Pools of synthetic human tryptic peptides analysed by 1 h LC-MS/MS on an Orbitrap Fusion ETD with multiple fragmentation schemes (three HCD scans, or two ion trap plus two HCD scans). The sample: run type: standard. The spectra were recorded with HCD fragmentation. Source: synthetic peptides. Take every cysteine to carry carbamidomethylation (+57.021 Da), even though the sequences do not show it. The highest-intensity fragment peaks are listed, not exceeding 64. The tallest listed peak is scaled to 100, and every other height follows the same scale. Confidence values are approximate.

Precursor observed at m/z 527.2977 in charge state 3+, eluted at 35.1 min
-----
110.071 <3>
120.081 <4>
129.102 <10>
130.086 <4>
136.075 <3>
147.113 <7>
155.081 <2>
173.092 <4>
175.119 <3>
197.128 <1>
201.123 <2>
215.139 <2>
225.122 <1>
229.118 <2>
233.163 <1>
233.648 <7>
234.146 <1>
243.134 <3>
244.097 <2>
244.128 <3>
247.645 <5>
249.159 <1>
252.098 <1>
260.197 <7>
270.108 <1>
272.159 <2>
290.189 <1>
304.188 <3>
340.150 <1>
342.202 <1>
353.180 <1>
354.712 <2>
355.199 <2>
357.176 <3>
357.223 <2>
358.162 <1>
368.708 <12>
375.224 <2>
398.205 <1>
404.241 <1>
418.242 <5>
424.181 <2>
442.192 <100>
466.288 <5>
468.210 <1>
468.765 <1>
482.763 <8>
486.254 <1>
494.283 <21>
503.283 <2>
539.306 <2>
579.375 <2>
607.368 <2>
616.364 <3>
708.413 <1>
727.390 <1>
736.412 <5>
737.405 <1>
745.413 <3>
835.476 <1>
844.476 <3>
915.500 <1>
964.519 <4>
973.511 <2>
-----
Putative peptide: RLSHLEVELQDLK
Probability correct: 99%
PTMs: none; Chemical formula: C69H118N20O22; Calculated monoisotopic mass: 1578.8730 Da; Explained intensity: 45%; Bond coverage: 10 of 12; Residues the ladder does not order: R1-S3
Peak assignments:
y1 +K: 147.113
y2 +L: 260.197
y3 +D: 375.224
y4 +Q: 503.283
y5 +L: 616.364
y6 +E: 745.413
y7 +V: 844.476
y8 +E: 973.511
b3 +RLS: 357.223
b4 +H: 494.283
b4(2+): 247.645
b5 +L: 607.368
b5(2+): 304.188
b6 +E: 736.412
b6(2+): 368.708
b7 +V: 835.476
b7(2+): 418.242
b8 +E: 964.519
b8(2+): 482.763
b9(2+) +L: 539.306
y1-H2O: 129.102
y1-NH3: 130.086
y4-NH3: 486.254
a4: 466.288
a5: 579.375
a6: 708.413
int(EVE-H2O): 340.150
int(LEV): 342.202
int(LQD): 357.176
int(EVE): 358.162
H immonium: 110.071